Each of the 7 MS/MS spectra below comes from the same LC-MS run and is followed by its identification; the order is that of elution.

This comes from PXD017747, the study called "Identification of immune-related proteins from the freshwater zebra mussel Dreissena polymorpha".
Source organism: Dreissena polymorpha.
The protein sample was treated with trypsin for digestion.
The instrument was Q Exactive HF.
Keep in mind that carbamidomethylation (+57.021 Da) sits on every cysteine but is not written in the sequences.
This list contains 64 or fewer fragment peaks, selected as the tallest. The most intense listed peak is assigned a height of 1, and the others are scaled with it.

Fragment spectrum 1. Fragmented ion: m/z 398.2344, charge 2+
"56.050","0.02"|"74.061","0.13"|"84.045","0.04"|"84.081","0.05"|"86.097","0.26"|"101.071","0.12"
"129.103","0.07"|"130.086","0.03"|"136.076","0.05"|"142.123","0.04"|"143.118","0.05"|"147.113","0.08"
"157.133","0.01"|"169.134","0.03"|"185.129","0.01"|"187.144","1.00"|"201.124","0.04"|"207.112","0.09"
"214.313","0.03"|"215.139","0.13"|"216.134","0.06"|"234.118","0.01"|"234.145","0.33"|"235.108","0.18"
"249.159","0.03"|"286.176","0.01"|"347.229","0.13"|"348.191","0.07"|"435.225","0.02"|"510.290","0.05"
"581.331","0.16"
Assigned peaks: 147.113 is y1 +K, 234.145 is y2 +S, 347.229 is y3 +I, 510.290 is y4 +Y, 581.331 is y5 +A, 215.139 is b2 +TL, 286.176 is b3 +A, 129.103 is y1-H2O, 130.086 is y1-NH3, 216.134 is y2-H2O, 74.061 is a1, 187.144 is a2, 157.133 is int(LA-CO), 185.129 is int(LA), 201.124 is int(IS), 207.112 is int(AY-CO), 235.108 is int(AY), 348.191 is int(LAY), 435.225 is int(AYIS), 84.081 is imm K-NH3, 86.097 is imm L/I, 136.076 is imm Y
Possible peptides:
- TLAYISK: near certain
PTMs: none; Elemental formula: C37H62N8O11; Theoretical neutral mass: 794.4538 Da

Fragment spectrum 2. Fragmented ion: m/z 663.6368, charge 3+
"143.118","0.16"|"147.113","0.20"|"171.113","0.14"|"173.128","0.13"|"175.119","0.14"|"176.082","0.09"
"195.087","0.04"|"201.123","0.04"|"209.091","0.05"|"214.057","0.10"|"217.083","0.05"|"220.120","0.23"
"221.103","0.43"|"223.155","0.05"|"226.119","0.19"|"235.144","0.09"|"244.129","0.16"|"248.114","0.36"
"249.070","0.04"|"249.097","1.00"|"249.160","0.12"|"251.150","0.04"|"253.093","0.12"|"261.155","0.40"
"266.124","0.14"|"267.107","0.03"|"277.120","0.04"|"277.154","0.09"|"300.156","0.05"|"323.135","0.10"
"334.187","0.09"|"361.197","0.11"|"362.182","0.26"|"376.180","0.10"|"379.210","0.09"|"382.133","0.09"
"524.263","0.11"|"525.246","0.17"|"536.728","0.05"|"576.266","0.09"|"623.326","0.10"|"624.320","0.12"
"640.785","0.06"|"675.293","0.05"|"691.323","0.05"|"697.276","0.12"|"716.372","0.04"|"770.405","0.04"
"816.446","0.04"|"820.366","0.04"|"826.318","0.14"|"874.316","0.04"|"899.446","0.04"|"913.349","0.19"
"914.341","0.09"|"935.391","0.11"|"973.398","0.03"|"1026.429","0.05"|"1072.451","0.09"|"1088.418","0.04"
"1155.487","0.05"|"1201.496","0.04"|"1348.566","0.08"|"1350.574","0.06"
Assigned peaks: 147.113 is y1 +K, 261.155 is y2 +N, 376.180 is y3 +D, 691.323 is y6 +SEV, 820.366 is y7 +E, 935.391 is y8 +D, 1072.451 is y9 +H, 536.728 is y9(2+), 1201.496 is y10 +E, 1348.566 is y11 +F, 266.124 is b2 +QH, 379.210 is b3 +I, 244.129 is y2-NH3, 248.114 is b2-H2O, 249.097 is b2-NH3, 361.197 is b3-H2O, 362.182 is b3-NH3, 524.263 is b4-H2O, 525.246 is b4-NH3, 623.326 is b5-H2O, 624.320 is b5-NH3, 770.405 is b6-H2O, 899.446 is b7-H2O, 576.266 is b9-H2O(2+), 640.785 is b10-H2O(2+), 217.083 is int(ES), 223.155 is int(HI-CO), 249.160 is int(IY-CO), 251.150 is int(HI), 253.093 is int(HD), 267.107 is int(EH), 277.154 is int(IY), 382.133 is int(EHD)
Possible peptides:
- QHIYVFEHDESEVDNK: near certain
PTMs: none; Elemental formula: C87H125N23O31; Theoretical neutral mass: 1987.8912 Da

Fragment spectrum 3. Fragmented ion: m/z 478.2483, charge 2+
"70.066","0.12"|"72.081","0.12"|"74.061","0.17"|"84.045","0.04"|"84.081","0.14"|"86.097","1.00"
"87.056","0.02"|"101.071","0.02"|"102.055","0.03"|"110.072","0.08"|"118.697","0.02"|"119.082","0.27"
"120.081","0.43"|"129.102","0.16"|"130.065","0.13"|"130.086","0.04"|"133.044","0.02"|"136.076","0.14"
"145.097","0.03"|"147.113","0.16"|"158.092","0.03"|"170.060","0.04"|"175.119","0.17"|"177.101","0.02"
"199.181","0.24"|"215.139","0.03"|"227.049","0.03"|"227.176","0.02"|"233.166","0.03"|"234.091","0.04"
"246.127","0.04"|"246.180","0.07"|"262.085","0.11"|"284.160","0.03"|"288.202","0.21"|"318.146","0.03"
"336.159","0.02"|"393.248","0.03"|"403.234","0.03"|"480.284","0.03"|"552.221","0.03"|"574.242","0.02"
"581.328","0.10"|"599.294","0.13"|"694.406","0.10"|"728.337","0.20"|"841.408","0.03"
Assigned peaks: 147.113 is y1 +K, 246.180 is y2 +V, 393.248 is y3 +F, 480.284 is y4 +S, 581.328 is y5 +T, 694.406 is y6 +L, 262.085 is b2 +TC, 129.102 is y1-H2O, 130.086 is y1-NH3, 74.061 is a1, 234.091 is a2, 215.139 is int(LT), 72.081 is imm V, 84.081 is imm K-NH3, 86.097 is imm L/I, 120.081 is imm F, 133.044 is imm C(cam)
Possible peptides:
- TCLTSFVK: near certain
PTMs: only the fixed ones; Elemental formula: C42H70N10O13S; Theoretical neutral mass: 954.4845 Da

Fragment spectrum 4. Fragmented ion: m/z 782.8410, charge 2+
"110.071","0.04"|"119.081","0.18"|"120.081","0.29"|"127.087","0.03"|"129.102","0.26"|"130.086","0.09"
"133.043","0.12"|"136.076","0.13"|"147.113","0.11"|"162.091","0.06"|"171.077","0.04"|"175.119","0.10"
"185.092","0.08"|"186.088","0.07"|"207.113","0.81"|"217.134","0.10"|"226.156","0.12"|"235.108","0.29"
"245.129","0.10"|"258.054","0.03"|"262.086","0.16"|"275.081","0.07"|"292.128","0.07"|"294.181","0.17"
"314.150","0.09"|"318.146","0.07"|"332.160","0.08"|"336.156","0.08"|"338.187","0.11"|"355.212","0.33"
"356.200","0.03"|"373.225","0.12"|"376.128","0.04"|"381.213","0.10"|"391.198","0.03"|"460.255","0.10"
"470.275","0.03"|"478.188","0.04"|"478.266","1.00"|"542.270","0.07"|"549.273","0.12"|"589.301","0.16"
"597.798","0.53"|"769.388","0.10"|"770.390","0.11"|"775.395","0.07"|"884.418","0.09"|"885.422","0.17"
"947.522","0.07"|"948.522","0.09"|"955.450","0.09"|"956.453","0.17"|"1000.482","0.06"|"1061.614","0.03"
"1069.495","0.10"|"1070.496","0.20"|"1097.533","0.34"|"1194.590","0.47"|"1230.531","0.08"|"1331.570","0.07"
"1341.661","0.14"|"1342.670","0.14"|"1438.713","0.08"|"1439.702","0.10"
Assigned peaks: 147.113 is y1 +K, 294.181 is y2 +F, 381.213 is y3 +S, 478.266 is y4 +P, 769.388 is y6 +YQ, 884.418 is y7 +D, 955.450 is y8 +A, 1069.495 is y9 +N, 235.108 is b2 +SF, 336.156 is b3 +T, 129.102 is y1-H2O, 130.086 is y1-NH3, 460.255 is y4-H2O, 589.301 is y5-NH3, 318.146 is b3-H2O, 207.113 is a2, 185.092 is int(PS), 186.088 is int(NA), 262.086 is int(TC), 275.081 is int(CN), 292.128 is int(YQ), 314.150 is int(PSF-H2O), 332.160 is int(PSF), 376.128 is int(TCN), 120.081 is imm F, 133.043 is imm C(cam), 136.076 is imm Y
Possible peptides:
- SFTCNADYQPSFK: near certain
PTMs: only the fixed ones; Elemental formula: C69H97N17O23S; Theoretical neutral mass: 1563.6664 Da

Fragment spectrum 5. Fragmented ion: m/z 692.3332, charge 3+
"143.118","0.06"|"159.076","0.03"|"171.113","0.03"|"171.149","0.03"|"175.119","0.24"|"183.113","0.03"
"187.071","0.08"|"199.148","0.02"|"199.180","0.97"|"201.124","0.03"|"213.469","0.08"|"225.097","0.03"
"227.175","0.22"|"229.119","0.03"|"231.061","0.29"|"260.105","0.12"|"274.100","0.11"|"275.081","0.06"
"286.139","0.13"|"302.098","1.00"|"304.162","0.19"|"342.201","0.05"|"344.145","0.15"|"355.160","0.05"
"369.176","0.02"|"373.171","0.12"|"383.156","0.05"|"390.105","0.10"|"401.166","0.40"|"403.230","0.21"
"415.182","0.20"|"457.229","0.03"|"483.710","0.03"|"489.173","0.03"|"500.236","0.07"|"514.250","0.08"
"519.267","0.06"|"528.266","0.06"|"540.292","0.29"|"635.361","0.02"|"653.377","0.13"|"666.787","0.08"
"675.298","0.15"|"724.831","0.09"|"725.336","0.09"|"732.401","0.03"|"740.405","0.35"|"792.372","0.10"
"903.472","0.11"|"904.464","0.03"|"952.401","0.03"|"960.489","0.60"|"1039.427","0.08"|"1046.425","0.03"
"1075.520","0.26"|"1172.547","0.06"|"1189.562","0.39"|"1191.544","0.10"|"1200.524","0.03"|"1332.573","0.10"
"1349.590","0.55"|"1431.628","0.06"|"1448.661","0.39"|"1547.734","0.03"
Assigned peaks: 175.119 is y1 +R, 304.162 is y2 +E, 403.230 is y3 +V, 540.292 is y4 +H, 653.377 is y5 +L, 740.405 is y6 +S, 903.472 is y7 +Y, 960.489 is y8 +G, 1075.520 is y9 +D, 1189.562 is y10 +N, 1349.590 is y11 +C, 675.298 is y11(2+), 1448.661 is y12 +V, 724.831 is y12(2+), 1547.734 is y13 +V, 227.175 is b2 +II, 342.201 is b3 +D, 457.229 is b4 +D, 528.266 is b5 +A, 635.361 is y5-H2O, 1332.573 is y11-NH3, 666.787 is y11-NH3(2+), 1431.628 is y12-NH3, 199.180 is a2, 143.118 is int(AV-CO), 159.076 is int(DA-CO), 171.113 is int(AV), 183.113 is int(SL-H2O), 187.071 is int(DA), 201.124 is int(SL), 229.119 is int(ID), 231.061 is int(DD), 260.105 is int(VC), 275.081 is int(CN), 286.139 is int(DAV), 302.098 is int(DDA), 344.145 is int(IDD), 390.105 is int(CND), 401.166 is int(DDAV), 415.182 is int(IDDA), 489.173 is int(VCND), 725.336 is y12(2+) iso1
Possible peptides:
- IIDDAVVCNDGYSLHVER: near certain
PTMs: only the fixed ones; Elemental formula: C88H139N25O31S; Theoretical neutral mass: 2073.9790 Da

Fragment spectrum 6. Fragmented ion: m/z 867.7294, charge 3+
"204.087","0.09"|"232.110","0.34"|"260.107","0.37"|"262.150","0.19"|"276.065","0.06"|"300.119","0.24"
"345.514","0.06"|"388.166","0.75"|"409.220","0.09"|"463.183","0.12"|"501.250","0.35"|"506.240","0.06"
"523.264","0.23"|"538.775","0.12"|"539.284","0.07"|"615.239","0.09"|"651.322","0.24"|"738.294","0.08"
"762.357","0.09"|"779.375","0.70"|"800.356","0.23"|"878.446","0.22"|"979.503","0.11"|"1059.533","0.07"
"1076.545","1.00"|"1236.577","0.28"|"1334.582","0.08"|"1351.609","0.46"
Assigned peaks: 262.150 is y2 +SR, 409.220 is y3 +F, 523.264 is y4 +N, 651.322 is y5 +Q, 779.375 is y6 +Q, 878.446 is y7 +V, 979.503 is y8 +T, 1076.545 is y9 +P, 538.775 is y9(2+), 1236.577 is y10 +C, 1351.609 is y11 +D, 260.107 is b2 +CV, 388.166 is b3 +Q, 501.250 is b4 +L, 800.356 is b7 +PSD, 506.240 is y4-NH3, 762.357 is y6-NH3, 1059.533 is y9-NH3, 1334.582 is y11-NH3, 232.110 is a2, 276.065 is int(DC), 300.119 is int(PSD), 463.183 is int(PSDY)
Possible peptides:
- CVQLPSDYSTVDCPTVQQNFSR: near certain
PTMs: only the fixed ones; Elemental formula: C109H169N31O39S2; Theoretical neutral mass: 2600.1635 Da

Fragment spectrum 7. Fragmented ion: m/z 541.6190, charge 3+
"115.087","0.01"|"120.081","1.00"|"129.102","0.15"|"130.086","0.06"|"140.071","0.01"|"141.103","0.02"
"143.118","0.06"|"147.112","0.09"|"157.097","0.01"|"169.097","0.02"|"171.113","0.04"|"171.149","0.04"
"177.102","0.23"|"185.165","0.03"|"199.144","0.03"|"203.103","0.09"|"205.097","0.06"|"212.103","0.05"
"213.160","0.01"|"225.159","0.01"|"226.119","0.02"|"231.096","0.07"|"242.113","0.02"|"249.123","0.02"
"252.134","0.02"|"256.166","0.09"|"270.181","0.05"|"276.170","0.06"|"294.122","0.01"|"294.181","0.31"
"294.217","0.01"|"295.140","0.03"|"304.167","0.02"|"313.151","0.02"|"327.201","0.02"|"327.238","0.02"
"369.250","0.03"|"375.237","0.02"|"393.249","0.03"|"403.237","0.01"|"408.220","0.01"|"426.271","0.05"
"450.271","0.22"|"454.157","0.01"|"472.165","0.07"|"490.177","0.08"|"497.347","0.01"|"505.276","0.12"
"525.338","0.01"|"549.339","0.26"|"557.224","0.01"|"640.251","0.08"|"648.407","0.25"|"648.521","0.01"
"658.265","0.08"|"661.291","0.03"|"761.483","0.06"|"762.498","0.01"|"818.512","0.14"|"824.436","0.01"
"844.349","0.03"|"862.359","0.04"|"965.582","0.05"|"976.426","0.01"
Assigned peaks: 147.112 is y1 +K, 294.181 is y2 +F, 393.249 is y3 +V, 450.271 is y4 +G, 549.339 is y5 +V, 648.407 is y6 +V, 818.512 is y8 +GL, 965.582 is y9 +F, 231.096 is b2 +TE, 490.177 is b5 +DSG, 658.265 is b7 +PA, 862.359 is b9 +FG, 129.102 is y1-H2O, 130.086 is y1-NH3, 276.170 is y2-H2O, 375.237 is y3-H2O, 472.165 is b5-H2O, 640.251 is b7-H2O, 844.349 is b9-H2O, 203.103 is a2, 141.103 is int(PA-CO), 143.118 is int(GL-CO), 157.097 is int(VG), 169.097 is int(PA), 171.113 is int(GL), 171.149 is int(VV-CO), 177.102 is int(FG-CO), 185.165 is int(LV-CO), 199.144 is int(VV), 205.097 is int(FG), 213.160 is int(LV), 226.119 is int(GPA), 242.113 is int(SGP), 256.166 is int(VVG), 270.181 is int(GLV), 304.167 is int(GVF), 313.151 is int(SGPA), 369.250 is int(GLVV), 120.081 is imm F
Possible peptides:
- TEDSGPAFGLVVGVFK: near certain
PTMs: none; Elemental formula: C75H115N17O23; Theoretical neutral mass: 1621.8352 Da